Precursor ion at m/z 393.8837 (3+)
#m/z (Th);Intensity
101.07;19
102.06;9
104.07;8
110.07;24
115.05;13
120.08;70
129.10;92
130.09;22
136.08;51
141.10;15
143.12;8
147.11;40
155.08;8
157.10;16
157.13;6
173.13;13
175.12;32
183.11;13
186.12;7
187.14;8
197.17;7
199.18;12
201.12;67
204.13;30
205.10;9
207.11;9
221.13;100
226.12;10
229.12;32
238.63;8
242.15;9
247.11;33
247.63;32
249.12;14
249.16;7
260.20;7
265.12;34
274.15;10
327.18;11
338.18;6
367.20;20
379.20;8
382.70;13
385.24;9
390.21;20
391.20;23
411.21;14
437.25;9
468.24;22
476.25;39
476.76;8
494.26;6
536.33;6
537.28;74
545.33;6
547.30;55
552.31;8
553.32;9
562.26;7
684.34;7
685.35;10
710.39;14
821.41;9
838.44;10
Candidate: LDIQK(+114.04)TYGK (confident, 99%)
Modified residues: a diglycine remnant of ubiquitin on K5
Chemical formula: C52H86N14O17
Calculated monoisotopic mass: 1178.6295 Da
Precursor mass error: -0.2 ppm
Cleavages seen: 7 of 8
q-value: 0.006
Precursor neutral mass: 1178.629 Da
Fragment assignments: y1 +K (147.11); y2 +G (204.13); y3 +Y (367.20); y4 +T (468.24); y5 +K(+114.04) (710.39); y6 +Q (838.44); b2 +LD (229.12); y1-H2O (129.10); y1-NH3 (130.09); y2-H2O (186.12); y6-NH3 (821.41); y6-NH3^2 (411.21); a2 (201.12); immonium Q (101.07); immonium Y (136.08)

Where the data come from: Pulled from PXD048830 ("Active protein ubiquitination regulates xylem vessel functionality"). In terms of species, the sample is from Arabidopsis thaliana. Sample conditions: material: seedling; treatment: dexamethasone (DEX); dose: 10 uM; time: 6 h; medium: Murashige and Skoog medium; extract: ubiquitin remnant (K-ε-GG) peptide immunoprecipitation. Proteins were subjected to digestion with trypsin. For these measurements the instrument was Q Exactive Plus and fragmentation was done by HCD.